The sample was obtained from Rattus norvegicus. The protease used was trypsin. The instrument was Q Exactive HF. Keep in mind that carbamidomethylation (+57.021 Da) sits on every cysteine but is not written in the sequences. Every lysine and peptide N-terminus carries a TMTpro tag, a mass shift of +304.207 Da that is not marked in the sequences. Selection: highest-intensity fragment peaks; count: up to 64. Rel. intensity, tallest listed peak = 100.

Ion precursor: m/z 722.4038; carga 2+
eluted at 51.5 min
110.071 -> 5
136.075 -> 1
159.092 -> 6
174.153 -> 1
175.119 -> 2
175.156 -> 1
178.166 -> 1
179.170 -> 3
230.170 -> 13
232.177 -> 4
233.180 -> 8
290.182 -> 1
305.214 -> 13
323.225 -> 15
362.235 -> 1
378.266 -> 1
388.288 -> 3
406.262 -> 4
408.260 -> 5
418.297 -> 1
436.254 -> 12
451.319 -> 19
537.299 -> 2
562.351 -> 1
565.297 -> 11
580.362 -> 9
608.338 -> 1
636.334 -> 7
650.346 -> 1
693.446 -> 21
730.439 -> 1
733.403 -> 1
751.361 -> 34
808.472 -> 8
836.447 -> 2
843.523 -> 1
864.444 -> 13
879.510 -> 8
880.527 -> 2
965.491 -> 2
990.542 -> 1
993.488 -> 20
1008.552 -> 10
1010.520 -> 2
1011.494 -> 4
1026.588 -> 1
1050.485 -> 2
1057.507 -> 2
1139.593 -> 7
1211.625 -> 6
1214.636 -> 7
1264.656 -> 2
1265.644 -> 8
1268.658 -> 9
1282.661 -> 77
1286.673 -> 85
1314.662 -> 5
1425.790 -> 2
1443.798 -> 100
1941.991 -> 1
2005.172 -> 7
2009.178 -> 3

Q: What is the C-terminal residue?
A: Residue: lysine (K).

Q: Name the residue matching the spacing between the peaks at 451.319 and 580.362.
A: Taking the difference yields 129.043, in agreement with glutamate (E), residue mass 129.043.

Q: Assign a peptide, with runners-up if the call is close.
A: MEADLEK
Confidence: secure, 99%

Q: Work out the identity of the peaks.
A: 451.319 y1 | 580.362 y2 | 693.446 y3 | 808.472 y4 | 879.510 y5 | 1008.552 y6 | 436.254 b1 | 565.297 b2 | 636.334 b3 | 751.361 b4 | 864.444 b5 | 993.488 b6 | 562.351 y2-H2O | 990.542 y6-H2O | 408.260 a1 | 537.299 a2 | 608.338 a3 | 836.447 a5 | 965.491 a6 | 1443.798 precursor | 305.214 intact tag

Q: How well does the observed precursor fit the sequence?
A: That is an error of -0.4 ppm, since the calculated m/z is 722.4041.

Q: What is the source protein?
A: Glutamine--tRNA ligase (Qars1, Q66H61), residues 181 to 187; it is shared, with other genes numbering 1.

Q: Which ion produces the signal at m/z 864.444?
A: The ion observed at m/z 864.444 is b5. It represents the first 5 residues (MEADL), charge 1+.